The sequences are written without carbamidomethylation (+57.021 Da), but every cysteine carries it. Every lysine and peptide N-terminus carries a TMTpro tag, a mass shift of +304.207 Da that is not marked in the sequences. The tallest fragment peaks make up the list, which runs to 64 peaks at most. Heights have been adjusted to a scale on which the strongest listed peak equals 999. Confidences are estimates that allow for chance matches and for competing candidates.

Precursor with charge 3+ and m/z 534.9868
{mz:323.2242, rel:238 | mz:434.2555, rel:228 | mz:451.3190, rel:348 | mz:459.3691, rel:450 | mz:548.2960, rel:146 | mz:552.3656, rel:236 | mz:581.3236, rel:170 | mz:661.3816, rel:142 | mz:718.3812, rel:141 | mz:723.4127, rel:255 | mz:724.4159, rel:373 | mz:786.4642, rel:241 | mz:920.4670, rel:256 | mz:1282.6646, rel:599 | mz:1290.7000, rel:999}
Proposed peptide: ENLRSFTK (confidence 95%)
Modified residues: only the fixed ones | Molecular formula: C59[13C]14H121N15[15N]4O20 | Calculated monoisotopic mass: 1601.9386 Da | Matched intensity: 28% | Backbone bonds with an ion: 6 of 7 | Protein: Large ribosomal subunit protein mL39 (MRPL39, Q9NYK5) | Position in protein: 197-204 | Precursor neutral mass: 1601.939 Da
Peak identities:
434.26,b(1)
451.32,y(1)
548.30,b(2)
552.37,y(2)
661.38,b(3)
786.46,y(4)

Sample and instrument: Taxonomy: Homo sapiens. Sample details: run type: fraction series; extract: whole proteome (no phospho-enrichment); tmt channels: vehicle (DMSO) or ALK inhibitor (AL1), monoculture or coculture with fibroblasts, 4 replicates each; fraction: 20. The sample was digested using trypsin. Acquisition instrument: Q Exactive.